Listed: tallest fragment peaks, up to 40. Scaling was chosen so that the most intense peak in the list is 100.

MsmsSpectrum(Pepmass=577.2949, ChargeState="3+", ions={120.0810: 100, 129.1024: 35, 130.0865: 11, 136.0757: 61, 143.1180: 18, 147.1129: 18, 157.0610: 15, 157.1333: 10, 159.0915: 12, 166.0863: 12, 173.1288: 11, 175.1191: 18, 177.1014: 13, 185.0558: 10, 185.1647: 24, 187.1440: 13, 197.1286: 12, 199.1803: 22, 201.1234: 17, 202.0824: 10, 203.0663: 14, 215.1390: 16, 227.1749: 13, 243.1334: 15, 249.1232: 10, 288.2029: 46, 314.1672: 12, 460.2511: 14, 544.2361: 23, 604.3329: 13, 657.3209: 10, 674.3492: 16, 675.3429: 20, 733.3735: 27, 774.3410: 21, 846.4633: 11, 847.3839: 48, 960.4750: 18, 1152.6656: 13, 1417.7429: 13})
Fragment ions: 847.3839 y8; 288.2029 y2; 544.2361 b5; 675.3429 y6; 960.4750 y9; 175.1191 y1; 460.2511 y4; 202.0824 a2; 657.3209 b6
First choice: DNSNIILLGDSQGDLR, 95%
Mass error: -0.8 ppm; Explained intensity: 25%; Backbone bonds with an ion: 8 of 15; Source protein: Cytosolic 5'-nucleotidase 3A (Nt5c3a, Q9D020); Residues: 263-278

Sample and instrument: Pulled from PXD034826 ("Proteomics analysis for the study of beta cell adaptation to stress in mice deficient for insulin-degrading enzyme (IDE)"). Source species: Mus musculus. Sample details: strain: NOD; material: pancreatic islets. Digested with trypsin. Instrument of acquisition: timsTOF. Note that fragments of known charge are reported as if singly charged.